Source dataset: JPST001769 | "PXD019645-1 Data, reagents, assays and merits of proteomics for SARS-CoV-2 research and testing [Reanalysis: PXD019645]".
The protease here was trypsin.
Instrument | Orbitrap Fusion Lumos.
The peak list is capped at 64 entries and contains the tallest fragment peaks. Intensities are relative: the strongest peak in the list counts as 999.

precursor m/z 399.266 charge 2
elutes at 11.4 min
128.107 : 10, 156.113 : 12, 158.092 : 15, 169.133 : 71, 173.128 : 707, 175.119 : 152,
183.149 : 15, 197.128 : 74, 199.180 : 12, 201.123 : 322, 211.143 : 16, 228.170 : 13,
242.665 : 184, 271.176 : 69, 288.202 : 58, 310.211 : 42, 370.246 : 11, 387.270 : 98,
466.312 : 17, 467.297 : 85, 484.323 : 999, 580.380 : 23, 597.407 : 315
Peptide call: SILPVLR
Estimated confidence: 70%
Also possible: SLLPVLR (confidence 30%)
Peak identities, assuming the first: y1-NH3 158.092 | internal PV-CO 169.133 | a2 173.128 | y1 175.119 | internal LP-CO 183.149 | internal PV 197.128 | b2 201.123 | internal LP 211.143 | y4++ 242.665 | y2-NH3 271.176 | y2 288.202 | internal LPV 310.211 | y3-NH3 370.246 | y3 387.270 | y4-H2O 466.312 | y4-NH3 467.297 | y4 484.323 | y5-NH3 580.380 | y5 597.407